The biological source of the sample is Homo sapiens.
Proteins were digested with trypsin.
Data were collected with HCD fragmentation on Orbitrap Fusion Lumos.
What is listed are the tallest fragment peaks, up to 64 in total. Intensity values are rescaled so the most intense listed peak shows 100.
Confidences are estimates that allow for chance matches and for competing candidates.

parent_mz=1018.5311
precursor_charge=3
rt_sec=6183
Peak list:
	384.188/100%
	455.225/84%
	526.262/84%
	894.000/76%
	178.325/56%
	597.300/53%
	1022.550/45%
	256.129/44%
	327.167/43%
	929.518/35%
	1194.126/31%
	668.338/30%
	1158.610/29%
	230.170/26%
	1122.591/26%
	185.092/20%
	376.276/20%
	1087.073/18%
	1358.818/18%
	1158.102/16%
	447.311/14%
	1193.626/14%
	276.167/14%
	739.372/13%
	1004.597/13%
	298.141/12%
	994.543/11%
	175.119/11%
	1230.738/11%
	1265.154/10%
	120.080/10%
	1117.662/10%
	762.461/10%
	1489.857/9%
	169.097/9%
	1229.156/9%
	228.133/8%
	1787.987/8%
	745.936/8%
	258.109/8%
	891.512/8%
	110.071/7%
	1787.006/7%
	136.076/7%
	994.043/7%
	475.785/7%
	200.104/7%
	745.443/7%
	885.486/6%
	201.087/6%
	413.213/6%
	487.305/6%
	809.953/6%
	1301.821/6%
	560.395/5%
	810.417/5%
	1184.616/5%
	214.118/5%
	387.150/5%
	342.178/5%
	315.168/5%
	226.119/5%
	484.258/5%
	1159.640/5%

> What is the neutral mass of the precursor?
By the relation M = (m/z − 1.00728) × 3, M is 3052.571 Da.

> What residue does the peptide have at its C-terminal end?
R, arginine.

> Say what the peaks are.
m/z 169.097: int. AP
m/z 175.119: y1
m/z 185.092: b2
m/z 200.104: int. AAG
m/z 201.087: int. AE
m/z 214.118: int. AAA
m/z 228.133: a3
m/z 230.170: intact tag
m/z 256.129: b3
m/z 258.109: int. AEG
m/z 276.167: y2
m/z 298.141: int. EAP
m/z 327.167: b4
m/z 384.188: b5
m/z 387.150: int. AEGE
m/z 455.225: b6
m/z 487.305: int. EK(+229.16)
m/z 526.262: b7
m/z 597.300: b8
m/z 668.338: b9
m/z 739.372: b10
m/z 745.443: y11 2+
m/z 762.461: y4
m/z 809.953: y12 2+
m/z 810.417: b11
m/z 885.486: y14-NH3 2+
m/z 891.512: y5
m/z 894.000: y14 2+
m/z 929.518: y15 2+
m/z 994.043: y16 2+
m/z 994.543: y16 2+ M+1
m/z 1004.597: y6
m/z 1022.550: y17 2+
m/z 1087.073: y18 2+
m/z 1122.591: y19 2+
m/z 1158.102: y20 2+
m/z 1158.610: y20 2+ M+1
m/z 1184.616: y21-H2O 2+
m/z 1193.626: y21 2+
m/z 1194.126: y21 2+ M+1
m/z 1229.156: y22 2+
m/z 1358.818: y10
m/z 1489.857: y11
m/z 1787.006: y14

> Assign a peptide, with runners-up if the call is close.
(+42.01)-AAAAGAAAAAAAEGEAPAEMGALLLEK(+229.16)ETR (99%)